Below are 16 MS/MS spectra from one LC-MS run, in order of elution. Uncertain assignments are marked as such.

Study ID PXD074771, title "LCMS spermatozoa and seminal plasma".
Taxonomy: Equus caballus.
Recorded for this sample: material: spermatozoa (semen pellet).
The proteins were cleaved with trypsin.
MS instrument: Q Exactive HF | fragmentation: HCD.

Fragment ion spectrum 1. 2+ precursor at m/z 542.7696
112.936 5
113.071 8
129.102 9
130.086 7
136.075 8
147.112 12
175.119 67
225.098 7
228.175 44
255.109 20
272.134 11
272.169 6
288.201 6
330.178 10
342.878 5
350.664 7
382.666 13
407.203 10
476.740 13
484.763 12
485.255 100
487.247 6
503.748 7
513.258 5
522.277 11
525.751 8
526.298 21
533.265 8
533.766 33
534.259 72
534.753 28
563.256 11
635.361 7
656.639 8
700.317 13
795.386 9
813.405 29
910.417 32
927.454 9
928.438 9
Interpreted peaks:
y1 +R	175.119
y4 +LC[Carbamidomethyl]N[Deamidated]	563.256
y5 +H	700.317
y5++	350.664
y6 +L	813.405
y6++	407.203
y7++ +R	485.255
b2 +DR	272.134
b4 +LH	522.277
b5 +L	635.361
b6 +C[Carbamidomethyl]	795.386
b7 +N[Deamidated]	910.417
y7-NH3++	476.740
b2-NH3	255.109
prec-H2O++	533.766
prec-NH3++	534.259
Assignment: DRLHLC[Carbamidomethyl]N[Deamidated]R
ID confidence: very strong
Could also be: none
Chemical formula: C43H73N17O14S
Calculated mass: 1083.5244 Da
Matched intensity: 63%
Taxon: Equus caballus

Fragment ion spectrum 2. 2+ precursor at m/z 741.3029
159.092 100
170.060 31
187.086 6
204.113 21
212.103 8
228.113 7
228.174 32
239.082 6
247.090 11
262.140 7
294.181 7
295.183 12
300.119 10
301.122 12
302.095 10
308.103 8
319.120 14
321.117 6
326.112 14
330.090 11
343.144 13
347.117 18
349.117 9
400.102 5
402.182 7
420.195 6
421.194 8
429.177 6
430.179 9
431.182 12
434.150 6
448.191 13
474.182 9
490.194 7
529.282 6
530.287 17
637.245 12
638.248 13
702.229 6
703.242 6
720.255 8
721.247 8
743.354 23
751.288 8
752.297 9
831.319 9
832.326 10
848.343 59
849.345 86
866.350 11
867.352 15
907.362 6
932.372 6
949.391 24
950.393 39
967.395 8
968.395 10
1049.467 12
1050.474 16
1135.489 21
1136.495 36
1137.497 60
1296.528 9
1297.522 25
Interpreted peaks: no assignments
Assignment: unknown

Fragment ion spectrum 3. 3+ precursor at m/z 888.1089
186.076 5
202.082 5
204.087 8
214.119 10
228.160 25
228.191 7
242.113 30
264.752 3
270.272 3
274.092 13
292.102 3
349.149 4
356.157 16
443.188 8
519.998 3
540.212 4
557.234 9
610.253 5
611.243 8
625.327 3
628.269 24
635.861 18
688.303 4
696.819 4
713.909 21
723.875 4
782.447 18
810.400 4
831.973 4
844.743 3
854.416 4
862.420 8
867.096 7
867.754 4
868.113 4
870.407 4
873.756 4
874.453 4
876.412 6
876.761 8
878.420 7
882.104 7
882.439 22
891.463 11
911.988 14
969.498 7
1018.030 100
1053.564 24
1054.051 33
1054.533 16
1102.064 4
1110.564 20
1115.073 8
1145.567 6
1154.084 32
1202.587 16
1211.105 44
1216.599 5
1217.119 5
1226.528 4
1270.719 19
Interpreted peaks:
y12	1270.719
y12++	635.861
y13++ +R	713.909
y14++ +H	782.447
y15++ +V	831.973
y16++ +C[Carbamidomethyl]	911.988
y17++ +D	969.498
y18++ +P	1018.030
y19++ +A	1053.564
y20++ +N	1110.564
y21++ +S	1154.084
y22++ +N	1211.105
b2 +[Delta:H(2)C(2)]-SQ	242.113
b3 +N	356.157
b4 +S	443.188
b5 +N	557.234
b6 +A	628.269
y20-NH3++	1102.064
y21-NH3++	1145.567
y22-NH3++	1202.587
b5-NH3	540.212
b6-H2O	610.253
b6-NH3	611.243
b12-NH3++	688.303
a2	214.119
prec-H2O+++	882.104
prec-NH3+++	882.439
internal NS	202.082
Assignment: [Delta:H(2)C(2)]-SQNSNAPDC[Carbamidomethyl]VHRPPEGYLAVAVVR
ID confidence: very weak
Could also be: none

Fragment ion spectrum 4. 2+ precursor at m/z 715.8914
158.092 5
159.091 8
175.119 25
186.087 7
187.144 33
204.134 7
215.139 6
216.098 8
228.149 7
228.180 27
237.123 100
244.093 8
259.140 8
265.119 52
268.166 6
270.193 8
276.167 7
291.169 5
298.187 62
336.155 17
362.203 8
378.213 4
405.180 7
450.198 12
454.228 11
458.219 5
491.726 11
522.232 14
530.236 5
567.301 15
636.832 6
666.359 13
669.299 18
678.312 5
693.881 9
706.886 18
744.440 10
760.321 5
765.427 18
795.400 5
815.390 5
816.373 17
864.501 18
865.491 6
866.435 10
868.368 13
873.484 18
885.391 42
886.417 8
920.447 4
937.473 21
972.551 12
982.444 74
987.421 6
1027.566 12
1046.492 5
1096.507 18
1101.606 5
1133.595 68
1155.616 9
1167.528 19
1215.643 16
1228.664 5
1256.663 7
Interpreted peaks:
y1 +R	175.119
y2 +T	276.167
y5 +VYQ	666.359
y6 +E	795.400
y7 +A	866.435
y8 +A	937.473
y10 +PV	1133.595
y10++	567.301
b2 +[Formyl]-LR	298.187
b7	765.427
b8 +V	864.501
b9 +Y	1027.566
b10 +Q	1155.616
b11 +T	1256.663
y1-NH3	158.092
y2-NH3	259.140
y8-NH3	920.447
y11-NH3++	636.832
b3-NH3	378.213
a2	270.193
a11	1228.664
prec-H2O++	706.886
internal PVA	268.166
Assignment: [Formyl]-LRPVAAEVYQTR
ID confidence: moderate
Could also be: none

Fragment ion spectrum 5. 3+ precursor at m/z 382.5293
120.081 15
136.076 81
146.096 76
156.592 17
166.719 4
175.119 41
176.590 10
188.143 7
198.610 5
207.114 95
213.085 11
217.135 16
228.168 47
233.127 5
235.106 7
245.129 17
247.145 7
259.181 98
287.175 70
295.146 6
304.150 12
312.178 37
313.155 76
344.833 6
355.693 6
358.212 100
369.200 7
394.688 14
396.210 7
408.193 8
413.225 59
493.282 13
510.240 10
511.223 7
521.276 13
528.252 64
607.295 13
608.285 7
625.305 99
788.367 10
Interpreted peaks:
y1 +R	175.119
y2 +H	312.178
y2++	156.592
y3 +T	413.225
y3++	207.114
y4 +D	528.252
y5 +P	625.305
y5++	313.155
y6 +Y	788.367
y6++	394.688
b2 +[Delta:H(2)C(2)]-LF	287.175
b3 +A	358.212
b4 +Y	521.276
y4-H2O	510.240
y4-NH3	511.223
y5-H2O	607.295
y5-H2O++	304.150
a2	259.181
a4	493.282
internal PD	213.085
internal AY	235.106
immonium F	120.081
immonium Y	136.076
Assignment: [Delta:H(2)C(2)]-LFAYPDTHR
ID confidence: strong
Could also be: none
Calculated mass: 1144.5665 Da
Matched intensity: 80%

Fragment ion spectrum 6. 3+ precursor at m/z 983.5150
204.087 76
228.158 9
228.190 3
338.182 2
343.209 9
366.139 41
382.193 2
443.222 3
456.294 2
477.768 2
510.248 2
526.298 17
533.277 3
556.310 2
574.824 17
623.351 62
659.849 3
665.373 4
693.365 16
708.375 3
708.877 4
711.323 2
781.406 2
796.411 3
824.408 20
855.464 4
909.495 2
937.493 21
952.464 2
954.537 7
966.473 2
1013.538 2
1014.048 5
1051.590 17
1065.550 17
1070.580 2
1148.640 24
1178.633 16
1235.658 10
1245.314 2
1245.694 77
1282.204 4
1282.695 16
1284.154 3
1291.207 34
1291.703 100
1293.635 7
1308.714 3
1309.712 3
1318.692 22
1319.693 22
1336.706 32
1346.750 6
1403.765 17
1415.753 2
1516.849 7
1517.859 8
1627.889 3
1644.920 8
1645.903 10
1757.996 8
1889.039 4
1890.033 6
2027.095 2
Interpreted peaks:
y10	1148.640
y10++	574.824
y11 +S	1235.658
Assignment: N[Deamidated]LASITRIVEVDVDADSLNSNDVFVLK at M+1
ID confidence: very weak
Could also be: none

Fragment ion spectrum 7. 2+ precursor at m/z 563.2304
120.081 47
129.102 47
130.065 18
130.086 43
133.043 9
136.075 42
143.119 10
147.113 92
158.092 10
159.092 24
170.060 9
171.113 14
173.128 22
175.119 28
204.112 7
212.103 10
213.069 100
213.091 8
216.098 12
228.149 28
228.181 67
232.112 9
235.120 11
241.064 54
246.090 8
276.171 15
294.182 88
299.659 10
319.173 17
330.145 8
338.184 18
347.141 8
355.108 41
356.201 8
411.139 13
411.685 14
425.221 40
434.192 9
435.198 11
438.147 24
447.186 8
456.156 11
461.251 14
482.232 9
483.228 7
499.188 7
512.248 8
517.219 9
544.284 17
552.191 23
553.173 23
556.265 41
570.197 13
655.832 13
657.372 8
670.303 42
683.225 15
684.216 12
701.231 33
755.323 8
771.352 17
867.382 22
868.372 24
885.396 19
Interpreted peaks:
y1 +K	147.113
y2 +F	294.182
y3 +M	425.221
y4 +M	556.265
y5 +N	670.303
y6 +T	771.352
y7 +N	885.396
b2 +C[Pyro-carbamidomethyl]P	241.064
b3 +N	355.108
b4 +T	456.156
b5 +N	570.197
b6 +M	701.231
y1-H2O	129.102
y1-NH3	130.086
y2-H2O	276.171
y7-H2O	867.382
y7-NH3	868.372
y7-H2O++	434.192
b4-H2O	438.147
b5-H2O	552.191
b5-NH3	553.173
b6-H2O	683.225
b6-NH3	684.216
a2	213.069
internal PN	212.103
internal NT	216.098
internal NM	246.090
immonium F	120.081
Assignment: C[Pyro-carbamidomethyl]PNTNMMFK
ID confidence: moderate
Could also be: none

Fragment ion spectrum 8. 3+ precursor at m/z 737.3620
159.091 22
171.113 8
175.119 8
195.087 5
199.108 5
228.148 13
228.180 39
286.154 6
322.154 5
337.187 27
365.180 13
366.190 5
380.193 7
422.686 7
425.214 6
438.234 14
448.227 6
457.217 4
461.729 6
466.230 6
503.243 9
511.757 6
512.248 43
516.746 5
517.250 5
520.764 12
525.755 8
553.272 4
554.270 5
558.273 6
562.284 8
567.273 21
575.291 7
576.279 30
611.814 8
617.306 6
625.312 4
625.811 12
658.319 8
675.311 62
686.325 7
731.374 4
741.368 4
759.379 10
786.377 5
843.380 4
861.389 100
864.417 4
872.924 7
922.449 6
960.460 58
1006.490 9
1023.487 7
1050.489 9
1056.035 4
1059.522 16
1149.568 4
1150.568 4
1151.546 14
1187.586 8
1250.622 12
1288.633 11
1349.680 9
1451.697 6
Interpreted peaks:
y1 +R	175.119
y3 +SY	425.214
y4 +S	512.248
y5 +Y	675.311
y6 +W	861.389
y7 +V	960.460
y8 +V	1059.522
y9 +Q	1187.586
y10 +T	1288.633
y11 +Y	1451.697
y14++ +VGH	872.924
y17++ +N[Ammonia-loss]AV	1006.490
b2 +TP	199.108
b5 +N[Ammonia-loss]AV	466.230
b8 +VGH	759.379
b8++	380.193
b9 +Y	922.449
b9++	461.729
b10 +T	1023.487
b11 +Q	1151.546
b11++	576.279
b12 +V	1250.622
b12++	625.811
b13 +V	1349.680
y6-H2O	843.380
y6-NH3++	422.686
y12-NH3++	786.377
y14-NH3++	864.417
b8-H2O	741.368
b10-H2O++	503.243
b11-H2O++	567.273
b12-NH3++	617.306
a2	171.113
a5	438.234
internal GH	195.087
internal VW	286.154
internal PN[Ammonia-loss]AV	365.180
internal VGHY	457.217
immonium W	159.091
Assignment: TPN[Ammonia-loss]AVVGHYTQVVWYSSYR
ID confidence: moderate
Could also be: none

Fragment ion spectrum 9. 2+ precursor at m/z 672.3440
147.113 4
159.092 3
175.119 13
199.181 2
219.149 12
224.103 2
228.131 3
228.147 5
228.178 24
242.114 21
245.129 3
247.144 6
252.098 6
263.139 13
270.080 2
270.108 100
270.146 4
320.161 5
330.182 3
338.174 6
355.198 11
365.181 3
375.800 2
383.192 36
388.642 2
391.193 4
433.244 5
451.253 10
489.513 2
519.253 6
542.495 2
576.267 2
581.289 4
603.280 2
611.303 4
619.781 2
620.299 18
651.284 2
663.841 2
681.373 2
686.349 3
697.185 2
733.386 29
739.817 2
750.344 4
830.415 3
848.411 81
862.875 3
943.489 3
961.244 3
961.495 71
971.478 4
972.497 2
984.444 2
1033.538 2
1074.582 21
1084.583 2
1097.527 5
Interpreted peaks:
y1 +R	175.119
y3 +TD	391.193
y4 +Q	519.253
y5 +T	620.299
y6 +L	733.386
y7 +D	848.411
y8 +I	961.495
y9 +I	1074.582
b2 +[Delta:H(2)C(2)]-EN	270.108
b3 +I	383.192
b5 +ID	611.303
y8-H2O	943.489
b2-H2O	252.098
b3-H2O	365.181
a2	242.114
a3	355.198
Assignment: [Delta:H(2)C(2)]-ENIIDLTQTDR
ID confidence: strong
Could also be: none
Calculated mass: 1342.6729 Da
Matched intensity: 71%

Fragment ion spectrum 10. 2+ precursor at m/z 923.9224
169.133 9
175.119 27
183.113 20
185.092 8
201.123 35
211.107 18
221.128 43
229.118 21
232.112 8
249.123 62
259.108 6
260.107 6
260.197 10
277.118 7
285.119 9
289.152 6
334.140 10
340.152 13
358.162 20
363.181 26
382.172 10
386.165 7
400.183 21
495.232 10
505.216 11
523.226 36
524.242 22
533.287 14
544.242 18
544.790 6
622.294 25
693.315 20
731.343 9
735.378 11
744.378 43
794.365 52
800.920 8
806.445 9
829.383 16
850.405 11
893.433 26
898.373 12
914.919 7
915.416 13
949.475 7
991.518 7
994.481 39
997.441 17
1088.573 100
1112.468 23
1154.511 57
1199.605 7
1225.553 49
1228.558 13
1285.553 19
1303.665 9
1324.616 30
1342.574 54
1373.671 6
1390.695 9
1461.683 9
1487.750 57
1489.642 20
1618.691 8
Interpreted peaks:
y1 +R	175.119
y4 +SFD	524.242
y7 +MQD	898.373
y8 +V	997.441
y9 +D	1112.468
y10 +L	1225.553
y11 +V	1324.616
y12 +H	1461.683
y12++	731.343
b2 +[Formyl]-QQ	285.119
b3 +T	386.165
b4 +H	523.226
b5 +V	622.294
b6 +L	735.378
b7 +D	850.405
b8 +V	949.475
b4-H2O	505.216
a4	495.232
prec-H2O++	914.919
prec-NH3++	915.416
Assignment: [Formyl]-QQTHVLDVMQDSFDR
ID confidence: strong
Could also be: none
Chemical formula: C77H119N23O28S
Calculated mass: 1845.8316 Da
Matched intensity: 26%
Taxon: Equus caballus

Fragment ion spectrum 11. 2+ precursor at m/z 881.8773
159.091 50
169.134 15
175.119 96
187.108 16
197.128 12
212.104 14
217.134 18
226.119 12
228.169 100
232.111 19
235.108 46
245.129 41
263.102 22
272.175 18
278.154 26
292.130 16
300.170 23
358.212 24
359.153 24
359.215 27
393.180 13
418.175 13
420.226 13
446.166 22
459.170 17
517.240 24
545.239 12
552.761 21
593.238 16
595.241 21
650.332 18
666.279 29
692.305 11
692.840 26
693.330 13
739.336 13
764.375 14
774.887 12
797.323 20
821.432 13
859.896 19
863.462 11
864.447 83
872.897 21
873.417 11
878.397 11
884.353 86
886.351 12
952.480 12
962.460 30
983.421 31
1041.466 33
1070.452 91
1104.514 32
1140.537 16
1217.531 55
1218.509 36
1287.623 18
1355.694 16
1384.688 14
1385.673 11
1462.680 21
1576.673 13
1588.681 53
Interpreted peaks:
y2 +MK	278.154
y3 +D	393.180
y5 +SD	595.241
y6 +A	666.279
y7 +M	797.323
y8 +S	884.353
y9 +V	983.421
y10 +S	1070.452
y11 +F	1217.531
b2 +VS	187.108
b4 +GD	359.153
b5 +W	545.239
b6 +F	692.305
b8 +SV	878.397
b3-H2O	226.119
a5	517.240
internal SGDW	446.166
immonium W	159.091
Assignment: VSGDWFSVSMASDDMK at M+1
ID confidence: very strong
Could also be: none
Chemical formula: C75H112N18O27S2
Calculated mass: 1760.7386 Da
Matched intensity: 33%
Taxon: Equus caballus

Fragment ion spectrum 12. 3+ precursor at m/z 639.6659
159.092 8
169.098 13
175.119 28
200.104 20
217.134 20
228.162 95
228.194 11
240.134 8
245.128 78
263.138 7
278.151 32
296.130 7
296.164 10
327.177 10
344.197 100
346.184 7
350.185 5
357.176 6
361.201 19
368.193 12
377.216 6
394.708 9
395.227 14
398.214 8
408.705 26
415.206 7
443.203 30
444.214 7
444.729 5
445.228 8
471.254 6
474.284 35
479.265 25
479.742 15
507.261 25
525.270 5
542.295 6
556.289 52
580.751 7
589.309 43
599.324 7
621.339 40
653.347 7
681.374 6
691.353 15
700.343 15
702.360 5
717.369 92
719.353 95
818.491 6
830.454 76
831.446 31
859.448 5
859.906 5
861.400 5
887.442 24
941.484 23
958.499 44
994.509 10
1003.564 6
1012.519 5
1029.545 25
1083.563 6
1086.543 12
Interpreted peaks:
y1 +R	175.119
y2 +W	361.201
y3 +L	474.284
y4 +D	589.309
y5 +Q	717.369
y6 +L	830.454
y7 +Q	958.499
y8 +A	1029.545
y10++ +PA	599.324
b4	443.203
b5 +L	556.289
b6 +Y	719.353
b7++ +P	408.705
b8 +A	887.442
b9++ +A	479.742
b10 +Q	1086.543
y5-NH3	700.343
y5-H2O++	350.185
y7-NH3	941.484
y7-NH3++	471.254
y8-NH3	1012.519
y9-NH3	1083.563
a4	415.206
a6	691.353
a8	859.448
internal PA	169.098
internal AQ	200.104
internal PAA	240.134
internal LQD	357.176
internal PAAQ	368.193
immonium W	159.092
Assignment: SAHFLYPAAQLQDLWR at M+1
ID confidence: very strong
Could also be: none
Chemical formula: C90H130N24O23
Calculated mass: 1914.9741 Da
Matched intensity: 56%
Taxon: Equus caballus

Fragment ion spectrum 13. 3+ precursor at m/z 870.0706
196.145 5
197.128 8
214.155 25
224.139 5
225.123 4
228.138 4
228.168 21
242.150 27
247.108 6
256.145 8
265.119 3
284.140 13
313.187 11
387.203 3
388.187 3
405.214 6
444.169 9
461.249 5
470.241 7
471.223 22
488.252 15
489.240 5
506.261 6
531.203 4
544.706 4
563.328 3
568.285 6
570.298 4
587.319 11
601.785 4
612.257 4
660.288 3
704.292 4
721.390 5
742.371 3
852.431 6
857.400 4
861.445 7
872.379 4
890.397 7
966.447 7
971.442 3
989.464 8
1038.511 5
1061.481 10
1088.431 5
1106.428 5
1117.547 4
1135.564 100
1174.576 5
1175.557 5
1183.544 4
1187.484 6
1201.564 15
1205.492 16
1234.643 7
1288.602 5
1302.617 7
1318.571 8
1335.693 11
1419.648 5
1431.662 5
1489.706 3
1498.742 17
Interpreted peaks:
y6	742.371
y7 +D	857.400
y9 +GF	1061.481
y10 +I	1174.576
y11 +N	1288.602
y12 +M	1419.648
y15++ +SC[Carbamidomethyl]I	890.397
y21++	1183.544
b2 +IQ	242.150
b3 +A	313.187
b2-H2O	224.139
b2-NH3	225.123
a2	214.155
internal FDHM	531.203
Assignment: IQAIDATDSC[Carbamidomethyl]IMNIGFDHMEGLR at M+1
ID confidence: strong
Could also be: none
Chemical formula: C109H175N31O37S3
Calculated mass: 2606.1927 Da
Matched intensity: 21%
Taxon: Equus caballus

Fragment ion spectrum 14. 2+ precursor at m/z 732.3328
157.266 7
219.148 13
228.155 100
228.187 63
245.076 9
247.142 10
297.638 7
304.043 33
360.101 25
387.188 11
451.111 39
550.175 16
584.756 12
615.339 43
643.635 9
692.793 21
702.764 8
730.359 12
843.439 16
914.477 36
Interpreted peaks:
y5	615.339
y6 +D	730.359
y7 +L	843.439
y8 +A	914.477
b2 +C[Pyro-carbamidomethyl]C[Carbamidomethyl]	304.043
b3 +F	451.111
b4 +V	550.175
y3-H2O	387.188
internal FV-CO	219.148
internal FV	247.142
Assignment: C[Pyro-carbamidomethyl]C[Carbamidomethyl]FVALDPIEEK
ID confidence: strong
Could also be: none
Calculated mass: 1462.6472 Da
Matched intensity: 47%
Taxon: Equus caballus

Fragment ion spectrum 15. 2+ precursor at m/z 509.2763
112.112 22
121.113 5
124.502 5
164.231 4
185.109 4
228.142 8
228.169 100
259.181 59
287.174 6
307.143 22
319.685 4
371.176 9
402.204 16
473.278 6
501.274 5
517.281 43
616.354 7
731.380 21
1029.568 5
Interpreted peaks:
y2 +C[Carbamidomethyl]K	307.143
y4 +PL	517.281
y5 +V	616.354
y6 +D	731.380
b2 +[Delta:H(2)C(2)]-FL	287.174
b3 +D	402.204
b4 +V	501.274
a2	259.181
a4	473.278
internal PLC[Carbamidomethyl]	371.176
Assignment: [Delta:H(2)C(2)]-FLDVPLC[Carbamidomethyl]K
ID confidence: strong
Could also be: none
Calculated mass: 1016.5365 Da
Matched intensity: 55%

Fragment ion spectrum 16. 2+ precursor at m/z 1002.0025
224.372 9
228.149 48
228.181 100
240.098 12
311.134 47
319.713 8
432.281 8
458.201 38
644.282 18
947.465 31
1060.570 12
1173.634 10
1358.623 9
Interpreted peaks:
y9	947.465
y11 +LI	1173.634
b2 +[Formyl]-NP	240.098
b3 +A	311.134
b4 +F	458.201
b5 +W	644.282
Assignment: [Formyl]-NPAFWWLIPDTADTTVK
ID confidence: weak
Could also be: none